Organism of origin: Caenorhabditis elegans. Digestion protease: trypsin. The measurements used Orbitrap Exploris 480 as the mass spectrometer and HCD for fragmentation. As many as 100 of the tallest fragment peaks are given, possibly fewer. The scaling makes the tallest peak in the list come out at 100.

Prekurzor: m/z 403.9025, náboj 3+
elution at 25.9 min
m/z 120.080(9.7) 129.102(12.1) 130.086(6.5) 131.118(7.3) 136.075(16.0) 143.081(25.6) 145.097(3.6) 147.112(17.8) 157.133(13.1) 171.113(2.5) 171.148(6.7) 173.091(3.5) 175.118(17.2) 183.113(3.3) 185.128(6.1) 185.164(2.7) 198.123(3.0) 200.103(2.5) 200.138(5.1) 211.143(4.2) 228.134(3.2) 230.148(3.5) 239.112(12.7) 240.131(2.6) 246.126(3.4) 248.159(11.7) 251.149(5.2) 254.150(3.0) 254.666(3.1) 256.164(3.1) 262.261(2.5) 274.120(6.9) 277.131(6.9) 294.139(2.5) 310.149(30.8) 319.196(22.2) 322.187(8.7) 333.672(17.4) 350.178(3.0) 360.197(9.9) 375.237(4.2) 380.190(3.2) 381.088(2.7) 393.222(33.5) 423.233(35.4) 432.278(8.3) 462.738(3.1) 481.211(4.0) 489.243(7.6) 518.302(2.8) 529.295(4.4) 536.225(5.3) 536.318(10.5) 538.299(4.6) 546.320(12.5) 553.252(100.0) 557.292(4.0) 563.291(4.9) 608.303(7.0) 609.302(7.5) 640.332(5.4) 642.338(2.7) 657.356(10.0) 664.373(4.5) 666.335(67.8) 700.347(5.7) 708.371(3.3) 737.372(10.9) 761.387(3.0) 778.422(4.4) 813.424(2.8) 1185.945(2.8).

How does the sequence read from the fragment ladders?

Since the precursor at m/z 403.9025 has charge 3+, its neutral mass is 1208.686 Da.

Start at 19.018 (water plus a proton) and follow the y series from the C-terminus:
y1 147.112: +128.094 = K
y2 248.159: +101.047 = T
y3 319.196: +71.037 = A
y4 432.278: +113.082 = L/I
y5 546.320: +114.042 = N
Step from the final y ion to the whole peptide (MH+): 663.37 = residues left unassigned

b series read N-terminus first; origin at a proton (1.007):
b2 239.112: +238.105 = a gap (could be H + T, in either order)
b3 310.149: +71.037 = A
b4 423.233: +113.084 = L/I
b5 536.318: +113.085 = L/I
b6 664.373: +128.055 = Q
b7 778.422: +114.049 = N

Result: <238.105>ALLQNLATK, incomplete where a mass is shown. L = Leu or Ile.

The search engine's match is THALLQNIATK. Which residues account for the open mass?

- TH: calculated 238.107, observed 238.105
Whole peptide: calculated 1208.688 Da, measured 1208.686.

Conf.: 0.99
Ion assignments: 147.112 [y1 +K], 248.159 [y2 +T], 319.196 [y3 +A], 432.278 [y4 +I], 546.320 [y5 +N], 239.112 [b2 +TH], 310.149 [b3 +A], 423.233 [b4 +L], 536.318 [b5 +L], 664.373 [b6 +Q], 778.422 [b7 +N], 129.102 [y1-H2O], 130.086 [y1-NH3], 230.148 [y2-H2O], 529.295 [y5-NH3], 657.356 [y6-NH3], 518.302 [b5-H2O], 761.387 [b7-NH3], 322.187 [HAL internal]